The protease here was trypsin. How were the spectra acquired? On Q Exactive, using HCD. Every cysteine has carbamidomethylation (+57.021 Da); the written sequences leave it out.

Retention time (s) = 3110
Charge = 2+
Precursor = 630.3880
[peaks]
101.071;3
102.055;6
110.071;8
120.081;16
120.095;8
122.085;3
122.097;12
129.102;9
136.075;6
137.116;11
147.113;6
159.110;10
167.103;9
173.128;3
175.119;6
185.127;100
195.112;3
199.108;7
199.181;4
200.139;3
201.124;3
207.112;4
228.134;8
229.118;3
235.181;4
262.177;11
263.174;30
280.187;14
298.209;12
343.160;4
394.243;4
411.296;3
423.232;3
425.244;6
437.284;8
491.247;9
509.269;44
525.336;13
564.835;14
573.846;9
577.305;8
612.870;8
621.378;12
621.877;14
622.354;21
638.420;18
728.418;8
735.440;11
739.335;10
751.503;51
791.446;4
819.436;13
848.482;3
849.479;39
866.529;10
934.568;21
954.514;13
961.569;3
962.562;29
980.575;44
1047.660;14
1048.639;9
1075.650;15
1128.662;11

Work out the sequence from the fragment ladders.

Neutral precursor mass: 1258.761 Da, from m/z 630.3880 at charge 2+.

The y series is read from the C-terminus and starts from water plus a proton (19.018):
y1 185.127: +166.109 = R(+10.01)
y2 298.209: +113.082 = L/I
y3 411.296: +113.087 = L/I
y4 525.336: +114.040 = N
y5 638.420: +113.084 = L/I
y6 751.503: +113.083 = L/I
y7 866.529: +115.026 = D
y8 980.575: +114.046 = N
Last y ion to MH+: 279.19 = residues not identified by this step

b series, reading in from the N-terminus, initial value a proton (1.007):
b? 394.243: +393.236 = residues not identified by this step
b? 509.269: +115.026 = D
b? 622.354: +113.085 = L/I
b? 735.440: +113.086 = L/I
b? 849.479: +114.039 = N
b? 962.562: +113.083 = L/I
b? 1075.650: +113.088 = L/I
The gap from the last b ion to the whole peptide (MH+, less water) is 166.11, which corresponds to R(+10.01)

These singly charged ions give only part of the sequence: {279.19}NDLLNLLR[Label:13C(6)15N(4)]. Mass does not tell L from I, so L stands for either.

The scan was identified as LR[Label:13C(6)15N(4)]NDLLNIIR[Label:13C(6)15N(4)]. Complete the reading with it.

The gap of 279.19 is LR[Label:13C(6)15N(4)], calculated 279.193.
Calculated mass 1258.762 Da; observed 1258.761 Da.

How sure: 99%
Peak assignments:
185.127 y1
298.209 y2
411.296 y3
525.336 y4
638.420 y5
751.503 y6
866.529 y7
980.575 y8
573.846 y9^2+
394.243 b3
509.269 b4
622.354 b5
735.440 b6
849.479 b7
425.244 b7^2+
962.562 b8
1075.650 b9
1128.662 y9-18
564.835 y9-18^2+
263.174 b2-17
934.568 a8
621.378 p-18^2+
621.877 p-17^2+
200.139 internal LN-28
201.124 internal DL-28
228.134 internal LN
229.118 internal DL
343.160 internal NDL